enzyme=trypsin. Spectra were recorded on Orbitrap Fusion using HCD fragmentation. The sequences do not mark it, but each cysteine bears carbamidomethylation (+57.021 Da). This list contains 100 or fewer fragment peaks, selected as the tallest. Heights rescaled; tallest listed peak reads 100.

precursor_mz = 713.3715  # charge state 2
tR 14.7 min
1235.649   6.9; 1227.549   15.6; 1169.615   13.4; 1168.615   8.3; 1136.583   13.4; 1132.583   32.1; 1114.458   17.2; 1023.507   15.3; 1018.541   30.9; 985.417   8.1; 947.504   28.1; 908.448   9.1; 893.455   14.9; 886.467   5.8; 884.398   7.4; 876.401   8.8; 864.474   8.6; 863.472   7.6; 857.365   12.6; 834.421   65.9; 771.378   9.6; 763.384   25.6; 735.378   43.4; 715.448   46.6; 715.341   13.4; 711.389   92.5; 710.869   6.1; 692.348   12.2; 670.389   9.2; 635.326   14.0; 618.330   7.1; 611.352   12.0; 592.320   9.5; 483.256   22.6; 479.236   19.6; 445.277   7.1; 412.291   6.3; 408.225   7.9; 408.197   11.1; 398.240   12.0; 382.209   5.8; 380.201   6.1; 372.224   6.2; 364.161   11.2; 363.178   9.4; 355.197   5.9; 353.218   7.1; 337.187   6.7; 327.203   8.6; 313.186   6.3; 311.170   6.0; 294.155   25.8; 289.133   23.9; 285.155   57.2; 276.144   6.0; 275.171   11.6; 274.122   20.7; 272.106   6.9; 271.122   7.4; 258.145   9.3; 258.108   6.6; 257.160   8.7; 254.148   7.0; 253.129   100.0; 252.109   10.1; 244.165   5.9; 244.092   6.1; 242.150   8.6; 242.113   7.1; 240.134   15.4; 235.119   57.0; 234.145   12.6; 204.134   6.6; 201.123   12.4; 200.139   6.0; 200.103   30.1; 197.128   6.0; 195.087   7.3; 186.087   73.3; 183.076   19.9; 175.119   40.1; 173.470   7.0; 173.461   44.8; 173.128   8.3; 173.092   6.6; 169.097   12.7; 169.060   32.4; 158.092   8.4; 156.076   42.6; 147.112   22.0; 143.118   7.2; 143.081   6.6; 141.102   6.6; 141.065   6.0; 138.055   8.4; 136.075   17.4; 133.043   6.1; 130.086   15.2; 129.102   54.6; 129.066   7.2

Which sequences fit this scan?
VGHNAIAAGFQGQR
Match confidence: confident, 99%
Lower-ranked matches: none

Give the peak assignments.
y1 +R	175.12
y5	635.33
y6 +G	692.35
y7 +A	763.38
y8 +A	834.42
y9 +I	947.50
y10 +A	1018.54
y11 +N	1132.58
b3 +VGH	294.16
b4 +N	408.20
b5 +A	479.24
b6 +I	592.32
y1-17	158.09
b3-18	276.14
a2	129.10
a4	380.20
int AAG	200.10
int IAAG	313.19
int AIAA	327.20

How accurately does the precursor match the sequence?
From the calculated m/z, 713.3709, an error of +0.8 ppm follows.

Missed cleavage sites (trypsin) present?
No missed sites.